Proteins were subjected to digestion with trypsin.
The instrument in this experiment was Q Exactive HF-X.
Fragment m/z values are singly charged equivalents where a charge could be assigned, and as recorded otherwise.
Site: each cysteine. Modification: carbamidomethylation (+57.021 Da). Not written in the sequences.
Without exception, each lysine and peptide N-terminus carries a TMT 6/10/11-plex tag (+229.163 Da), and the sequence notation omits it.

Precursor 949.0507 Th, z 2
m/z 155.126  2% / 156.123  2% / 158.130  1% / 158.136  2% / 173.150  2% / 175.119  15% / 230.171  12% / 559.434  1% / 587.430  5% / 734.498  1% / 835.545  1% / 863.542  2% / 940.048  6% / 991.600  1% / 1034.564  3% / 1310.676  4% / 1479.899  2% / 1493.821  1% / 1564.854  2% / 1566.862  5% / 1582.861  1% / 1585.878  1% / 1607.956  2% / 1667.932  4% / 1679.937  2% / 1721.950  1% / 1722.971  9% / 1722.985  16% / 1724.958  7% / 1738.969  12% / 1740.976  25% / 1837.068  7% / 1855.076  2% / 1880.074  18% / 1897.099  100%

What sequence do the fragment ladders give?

Precursor m/z = 949.0507, charge = 2+, neutral mass = 1896.087 Da.

y series read C-terminus first; origin at water plus a proton (19.018):
y1 175.119: +156.101 = R
y? 1034.564: +859.445 = a gap (residues unknown)
y? 1310.676: +276.112 = possibly E + F (order not shown)
Between the last y ion and the whole peptide (MH+): 586.42 = K(+229.16) with the terminal +229.16

b ladder from the N-terminus, baseline proton = 1.007:
b1 587.430: +586.423 = K(+229.16) with the terminal +229.16
b2 734.498: +147.068 = F
b3 863.542: +129.044 = E
b4 991.600: +128.058 = Q
b6 1479.899: +488.299 = possibly K(+229.16) + M (order not shown)
b7 1607.956: +128.057 = Q
b8 1722.985: +115.029 = D
From: last b ion; to: whole peptide (MH+ - H2O); difference: 156.10 = R

Together the steps give KFEQ(488.299 Da)QDR, with each open stretch written as its mass.

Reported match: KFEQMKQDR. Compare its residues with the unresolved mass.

The gap of 488.299 is MK(+229.16), calculated 488.298.
Peptide mass: 1896.086 Da (calculated).

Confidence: 99%
Fragment annotation: 175.119 -> y1 +R; 1034.564 -> y6; 1310.676 -> y8 +FE; 587.430 -> b1 +K; 734.498 -> b2 +F; 863.542 -> b3 +E; 991.600 -> b4 +Q; 1479.899 -> b6 +MK; 1607.956 -> b7 +Q; 1722.985 -> b8 +D; 559.434 -> a1; 835.545 -> a3; 940.048 -> prec-H2O++; 1897.099 -> prec; 230.171 -> whole tag